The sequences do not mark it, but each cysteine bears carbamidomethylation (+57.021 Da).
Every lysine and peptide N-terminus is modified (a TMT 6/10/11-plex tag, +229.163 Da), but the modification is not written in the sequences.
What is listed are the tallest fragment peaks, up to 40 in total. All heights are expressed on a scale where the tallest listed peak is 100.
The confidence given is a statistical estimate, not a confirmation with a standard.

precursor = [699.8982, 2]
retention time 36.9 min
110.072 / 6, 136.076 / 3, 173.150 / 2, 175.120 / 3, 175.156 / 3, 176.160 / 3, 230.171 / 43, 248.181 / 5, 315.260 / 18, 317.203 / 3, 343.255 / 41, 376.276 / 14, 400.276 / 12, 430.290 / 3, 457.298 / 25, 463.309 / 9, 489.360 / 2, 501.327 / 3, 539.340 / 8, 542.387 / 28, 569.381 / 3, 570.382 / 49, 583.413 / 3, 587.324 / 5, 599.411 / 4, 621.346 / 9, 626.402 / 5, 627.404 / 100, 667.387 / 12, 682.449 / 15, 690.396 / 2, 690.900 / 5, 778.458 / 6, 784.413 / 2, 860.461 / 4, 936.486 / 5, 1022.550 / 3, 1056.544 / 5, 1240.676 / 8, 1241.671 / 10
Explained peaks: imm. Y 136.076, whole tag 230.171, a1+ 315.260, b1+ 343.255, y1+ 376.276, y2+ 463.309, b3+ 621.346, parent-H2O++ 690.900, y5+ 778.458, b6+ 936.486, y7+ 1056.544
Rank 1: IYDLSDSK
How sure: 0.98
PTMs: only the fixed ones; Formula: C57[13C]8H105N11[15N]2O20; Calculated mass: 1397.7808 Da; Precursor error: +0.8 ppm; Cleavages seen: 4 of 7; Protein's organism: Rattus norvegicus; Precursor neutral mass: 1397.782 Da

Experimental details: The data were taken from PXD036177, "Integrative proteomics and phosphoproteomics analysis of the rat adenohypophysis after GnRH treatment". Source organism: Rattus norvegicus. The digestion used trypsin. Spectra were acquired by HCD fragmentation; the instrument was Q Exactive HF.